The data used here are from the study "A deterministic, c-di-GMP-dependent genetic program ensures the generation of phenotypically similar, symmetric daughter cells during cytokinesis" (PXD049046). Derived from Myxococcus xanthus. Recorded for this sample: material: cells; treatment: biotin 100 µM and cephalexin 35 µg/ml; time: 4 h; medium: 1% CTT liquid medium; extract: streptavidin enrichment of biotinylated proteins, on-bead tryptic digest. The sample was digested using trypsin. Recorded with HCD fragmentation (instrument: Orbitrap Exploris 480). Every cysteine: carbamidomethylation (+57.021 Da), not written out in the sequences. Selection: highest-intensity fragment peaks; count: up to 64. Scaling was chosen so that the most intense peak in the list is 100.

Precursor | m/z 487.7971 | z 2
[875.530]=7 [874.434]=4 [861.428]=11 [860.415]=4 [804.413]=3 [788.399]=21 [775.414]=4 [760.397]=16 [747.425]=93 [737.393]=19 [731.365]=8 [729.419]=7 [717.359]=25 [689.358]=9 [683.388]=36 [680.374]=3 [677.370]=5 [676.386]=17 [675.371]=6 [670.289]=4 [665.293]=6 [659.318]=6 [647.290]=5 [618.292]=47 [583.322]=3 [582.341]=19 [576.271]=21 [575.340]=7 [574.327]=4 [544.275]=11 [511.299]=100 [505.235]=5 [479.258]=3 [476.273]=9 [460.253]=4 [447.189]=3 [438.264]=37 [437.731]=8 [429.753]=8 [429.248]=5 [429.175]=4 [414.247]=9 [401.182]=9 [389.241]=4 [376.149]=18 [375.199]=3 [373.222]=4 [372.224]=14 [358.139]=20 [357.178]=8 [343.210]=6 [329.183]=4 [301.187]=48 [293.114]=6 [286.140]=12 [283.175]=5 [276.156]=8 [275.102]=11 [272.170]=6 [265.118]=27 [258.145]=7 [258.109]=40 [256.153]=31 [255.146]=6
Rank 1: VKATVSLEK
Posterior probability: 99%
Formula: C43H79N11O14
Precursor mass error: -1.2 ppm
Matched intensity: 22%
Cleavages seen: 7 of 8
Observed mass: 973.580 Da
Residues the ladder does not order: E8-K9
Fragment assignments:
[875.530]=7(y8) [874.434]=4(n/a) [861.428]=11(n/a) [860.415]=4(n/a) [804.413]=3(n/a) [788.399]=21(n/a) [775.414]=4(n/a) [760.397]=16(n/a) [747.425]=93(y7) [737.393]=19(n/a) [731.365]=8(n/a) [729.419]=7(y7-18) [717.359]=25(n/a) [689.358]=9(n/a) [683.388]=36(n/a) [680.374]=3(n/a) [677.370]=5(n/a) [676.386]=17(y6) [675.371]=6(n/a) [670.289]=4(n/a) [665.293]=6(n/a) [659.318]=6(n/a) [647.290]=5(n/a) [618.292]=47(n/a) [583.322]=3(n/a) [582.341]=19(n/a) [576.271]=21(n/a) [575.340]=7(y5) [574.327]=4(n/a) [544.275]=11(n/a) [511.299]=100(n/a) [505.235]=5(n/a) [479.258]=3(n/a) [476.273]=9(y4) [460.253]=4(n/a) [447.189]=3(n/a) [438.264]=37(y8(2+)) [437.731]=8(n/a) [429.753]=8(y8-17(2+)) [429.248]=5(n/a) [429.175]=4(n/a) [414.247]=9(n/a) [401.182]=9(n/a) [389.241]=4(y3) [376.149]=18(n/a) [375.199]=3(n/a) [373.222]=4(n/a) [372.224]=14(n/a) [358.139]=20(n/a) [357.178]=8(n/a) [343.210]=6(n/a) [329.183]=4(n/a) [301.187]=48(n/a) [293.114]=6(n/a) [286.140]=12(n/a) [283.175]=5(n/a) [276.156]=8(y2) [275.102]=11(n/a) [272.170]=6(n/a) [265.118]=27(n/a) [258.145]=7(y2-18) [258.109]=40(n/a) [256.153]=31(n/a) [255.146]=6(n/a)
Probable second peptide in the scan: DAAVMDAPGK, 2+, precursor 487.73. Ions: 258.109 b3, 301.187 y3, 357.178 b4, 372.224 y4, 618.292 y6, 717.359 y7, 788.399 y8